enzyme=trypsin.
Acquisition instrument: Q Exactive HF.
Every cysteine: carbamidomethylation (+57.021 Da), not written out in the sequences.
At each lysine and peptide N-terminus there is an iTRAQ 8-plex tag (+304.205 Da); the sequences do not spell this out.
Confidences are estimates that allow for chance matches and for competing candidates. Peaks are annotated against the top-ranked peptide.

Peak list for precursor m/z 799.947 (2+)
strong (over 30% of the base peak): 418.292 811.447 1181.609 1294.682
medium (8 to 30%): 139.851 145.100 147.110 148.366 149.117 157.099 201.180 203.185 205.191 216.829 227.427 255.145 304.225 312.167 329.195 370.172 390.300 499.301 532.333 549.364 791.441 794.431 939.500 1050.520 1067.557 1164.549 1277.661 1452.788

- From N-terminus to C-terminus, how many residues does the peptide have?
  It has 12 residues.

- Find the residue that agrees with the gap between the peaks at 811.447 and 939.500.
  The gap comes to 128.053. The residue that fits is glutamine (Q), residue mass 128.059.

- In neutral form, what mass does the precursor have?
  The expression (m/z − 1.00728) × 2 evaluates to 1597.879 Da.

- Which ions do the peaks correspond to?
  255.145 y2-NH3, 312.167 y3-NH3, 329.195 y3, 370.172 internal-PSQG, 390.300 a1, 418.292 b1, 499.301 y5, 532.333 b2, 791.441 p-NH3++, 794.431 y8-NH3, 811.447 y8, 939.500 y9, 1050.520 y10-NH3, 1067.557 y10, 1181.609 y11

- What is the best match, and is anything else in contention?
  LNQQPSQGLGPR
Estimated confidence: 99%

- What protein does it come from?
  Guanine nucleotide-binding protein-like 1 (GNL1, A0A452FB45), residues 63 to 74.

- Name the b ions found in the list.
  b1 and b2.